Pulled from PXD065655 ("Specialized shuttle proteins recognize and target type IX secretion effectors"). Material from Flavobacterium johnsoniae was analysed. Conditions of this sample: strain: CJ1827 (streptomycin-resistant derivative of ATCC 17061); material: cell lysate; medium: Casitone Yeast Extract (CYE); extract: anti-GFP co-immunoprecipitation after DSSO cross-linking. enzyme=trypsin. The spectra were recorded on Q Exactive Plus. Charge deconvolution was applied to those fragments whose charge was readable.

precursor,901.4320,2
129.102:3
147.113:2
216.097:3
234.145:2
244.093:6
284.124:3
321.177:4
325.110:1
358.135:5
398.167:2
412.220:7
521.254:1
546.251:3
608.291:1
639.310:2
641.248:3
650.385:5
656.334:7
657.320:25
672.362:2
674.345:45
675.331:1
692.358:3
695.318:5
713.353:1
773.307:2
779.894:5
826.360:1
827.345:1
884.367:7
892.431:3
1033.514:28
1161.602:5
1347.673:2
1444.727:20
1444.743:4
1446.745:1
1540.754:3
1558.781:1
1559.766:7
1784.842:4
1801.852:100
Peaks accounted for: 147.113 = y1 +K | 234.145 = y2 +S | 321.177 = y3 +S | 521.254 = y5 +AE | 608.291 = y6 +S | 695.318 = y7 +S | 1033.514 = y11 | 1161.602 = y12 +K | 1347.673 = y14 +GE | 674.345 = y14^2 | 1444.727 = y15 +P | 1558.781 = y16 +N | 779.894 = y16^2 | 244.093 = b2 +(cam)-GE | 358.135 = b3 +N | 641.248 = b6 +PGE | 129.102 = y1-H2O | 1540.754 = y16-H2O | 216.097 = a2 | 892.431 = prec-H2O^2 | 1801.852 = prec | 284.124 = int. PGE | 398.167 = int. ENPG | 412.220 = int. PGEK
First choice: (cam)-GENPGEKPAAVSSAESSK
Match confidence: tentative
Next best: GE(cam)NPGEKPAAVSSAESSK (doubtful)